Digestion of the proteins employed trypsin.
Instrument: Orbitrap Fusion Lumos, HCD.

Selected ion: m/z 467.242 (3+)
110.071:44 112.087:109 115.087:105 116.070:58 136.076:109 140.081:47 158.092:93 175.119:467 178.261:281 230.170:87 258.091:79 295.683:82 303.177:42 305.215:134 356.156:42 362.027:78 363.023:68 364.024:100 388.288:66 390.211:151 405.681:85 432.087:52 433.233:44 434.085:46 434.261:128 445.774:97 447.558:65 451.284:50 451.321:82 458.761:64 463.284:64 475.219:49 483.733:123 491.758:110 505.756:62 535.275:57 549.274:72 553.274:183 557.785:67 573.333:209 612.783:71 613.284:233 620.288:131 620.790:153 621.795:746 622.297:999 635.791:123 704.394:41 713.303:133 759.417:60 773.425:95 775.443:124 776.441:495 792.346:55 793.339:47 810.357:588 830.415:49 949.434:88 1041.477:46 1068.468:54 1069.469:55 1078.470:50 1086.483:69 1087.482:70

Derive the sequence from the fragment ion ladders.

Precursor record: m/z 467.242 | charge 3+ | neutral mass 1398.704 Da.

y-ion series, C-terminus onward, starting at 19.018 (water plus a proton):
y1 175.119: +156.101 = R
y2 303.177: +128.058 = Q
y3 390.211: +87.034 = S
y4 553.274: +163.063 = Y
y5 713.303: +160.029 = C(+57.02)
y6 810.357: +97.054 = P
Difference between MH+ and the last y ion: 589.35 = a gap, perhaps E + R, or V + W, after taking off the terminal +304.21

Sequence with mass gaps: (589.35 Da)PC[+57.0215]YSQR.

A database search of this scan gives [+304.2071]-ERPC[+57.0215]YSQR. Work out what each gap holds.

[+304.2071]-ER weighs 589.351, for the gap of 589.35.
Whole peptide: calculated 1398.700 Da, measured 1398.704.

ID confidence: 0.99
Fragment assignments: 112.09 immonium R-NH3, 136.08 immonium Y, 158.09 y1-NH3, 175.12 y1, 295.68 b2^2+, 303.18 y2, 305.22 cleaved tag, 390.21 y3, 405.68 y6^2+, 434.26 b1, 475.22 y7-NH3^2+, 483.73 y7^2+, 505.76 b5^2+, 549.27 b6^2+, 553.27 y4, 573.33 b2-NH3, 713.30 y5, 792.35 y6-H2O, 793.34 y6-NH3, 810.36 y6, 830.42 b4-NH3, 949.43 y7-NH3